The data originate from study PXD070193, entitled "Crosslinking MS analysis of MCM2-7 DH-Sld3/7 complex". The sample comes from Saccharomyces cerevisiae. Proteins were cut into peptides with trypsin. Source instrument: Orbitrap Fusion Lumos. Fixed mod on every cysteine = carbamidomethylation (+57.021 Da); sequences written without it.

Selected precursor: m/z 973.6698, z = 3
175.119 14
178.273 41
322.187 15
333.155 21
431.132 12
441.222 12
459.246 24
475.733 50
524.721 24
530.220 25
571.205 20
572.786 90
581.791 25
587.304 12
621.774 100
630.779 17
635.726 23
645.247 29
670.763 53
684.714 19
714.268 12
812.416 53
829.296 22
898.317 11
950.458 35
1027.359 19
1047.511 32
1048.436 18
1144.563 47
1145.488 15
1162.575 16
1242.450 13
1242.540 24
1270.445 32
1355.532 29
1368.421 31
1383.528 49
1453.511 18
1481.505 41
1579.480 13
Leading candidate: REEDDS[Phospho]DS[Phospho]ENELPPS[Phospho]S[Phospho]PQQHFR, probability 0.98
Monoisotopic mass: 2917.9872 Da
Explained intensity: 48%
Cleavages seen: 8 of 21
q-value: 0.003
Protein match: DNA replication licensing factor MCM2 (MCM2, P29469)
Protein's organism: Saccharomyces cerevisiae
Identified fragments:
175.119	y1
322.187	y2
441.222	y7-H3PO4²⁺
459.246	y3
524.721	y8-H3PO4²⁺
530.220	b4
587.304	y4
621.774	y10-H3PO4²⁺
645.247	b5
670.763	y10²⁺
684.714	b11-H3PO4²⁺
714.268	b6-H3PO4
812.416	y6
829.296	b7-H3PO4
1048.436	y8-H3PO4
1145.488	y9-H3PO4
1242.540	y10-H3PO4
1368.421	b11-H3PO4
1481.505	b12-H3PO4
1579.480	b12